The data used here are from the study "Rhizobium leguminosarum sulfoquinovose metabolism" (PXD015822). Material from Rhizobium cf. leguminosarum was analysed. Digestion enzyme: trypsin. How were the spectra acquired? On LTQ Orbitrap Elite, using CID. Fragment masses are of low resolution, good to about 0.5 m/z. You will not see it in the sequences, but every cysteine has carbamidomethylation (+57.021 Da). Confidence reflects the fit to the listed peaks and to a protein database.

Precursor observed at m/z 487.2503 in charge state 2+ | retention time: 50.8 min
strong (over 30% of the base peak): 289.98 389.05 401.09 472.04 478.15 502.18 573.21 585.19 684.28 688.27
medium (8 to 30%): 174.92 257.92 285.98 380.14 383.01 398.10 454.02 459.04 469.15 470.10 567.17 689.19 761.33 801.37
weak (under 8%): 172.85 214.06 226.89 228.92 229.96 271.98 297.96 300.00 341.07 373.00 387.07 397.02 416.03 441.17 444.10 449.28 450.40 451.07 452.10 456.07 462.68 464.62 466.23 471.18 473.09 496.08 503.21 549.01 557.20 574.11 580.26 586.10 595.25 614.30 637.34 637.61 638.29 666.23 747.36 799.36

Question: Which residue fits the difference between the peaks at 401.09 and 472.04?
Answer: The peaks are 70.95 apart, matching alanine (A) with residue mass 71.04.

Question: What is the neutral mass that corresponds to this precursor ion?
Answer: With 1.00728 as the proton mass, (m/z − 1.00728) × 2 = 972.486 Da.

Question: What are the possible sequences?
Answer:
* GDLDALVDR 99%

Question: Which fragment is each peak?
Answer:
mz,ion
172.85,b2
174.92,y1
257.92,a3
271.98,y2-H2O
285.98,b3
289.98,y2
383.01,b4-H2O
389.05,y3
401.09,b4
444.10,a5
454.02,b5-H2O
472.04,b5
473.09,b5 isotope
478.15,parent-H2O^2
502.18,y4
503.21,y4 isotope
557.20,a6
567.17,b6-H2O
573.21,y5
574.11,y5 isotope
585.19,b6
586.10,b6 isotope
666.23,b7-H2O
684.28,b7
688.27,y6
689.19,y6 isotope
799.36,b8
801.37,y7

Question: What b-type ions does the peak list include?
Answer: b2, b3, b4, b5, b6, b7 and b8.